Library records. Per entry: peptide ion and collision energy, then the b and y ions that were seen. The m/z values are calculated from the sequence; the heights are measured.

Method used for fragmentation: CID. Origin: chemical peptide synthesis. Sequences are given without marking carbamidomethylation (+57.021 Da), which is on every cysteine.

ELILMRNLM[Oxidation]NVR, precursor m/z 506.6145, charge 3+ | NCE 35
243.134 40 b2
268.136 10 y4++
324.679 50 y5++
356.218 20 b3
388.230 110 y3
459.751 609 y7++
469.302 70 b4
492.289 10 b8++
525.271 589 y8++
535.266 150 y4
581.813 999 y9++
600.343 10 b5
638.355 220 y10++
648.350 20 y5
762.393 10 y6

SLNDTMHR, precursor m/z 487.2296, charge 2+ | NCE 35
175.119 110 y1
201.123 180 b2
272.637 10 y4++
312.178 170 y2
315.166 30 b3
330.150 20 y5++
387.172 959 y6++
430.193 150 b4
443.218 310 y3
531.241 50 b5
544.266 420 y4
659.293 350 y5
662.281 30 b6
773.336 999 y6
799.340 140 b7

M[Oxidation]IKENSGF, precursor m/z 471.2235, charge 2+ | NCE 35
166.086 579 y1
223.108 350 y2
261.127 140 b2
310.140 110 y3
360.173 40 b6++
389.222 380 b3
397.706 120 y7++
424.183 30 y4
518.264 40 b4
553.225 50 y5
632.307 180 b5
681.320 569 y6
719.339 460 b6
776.361 999 b7
794.404 60 y7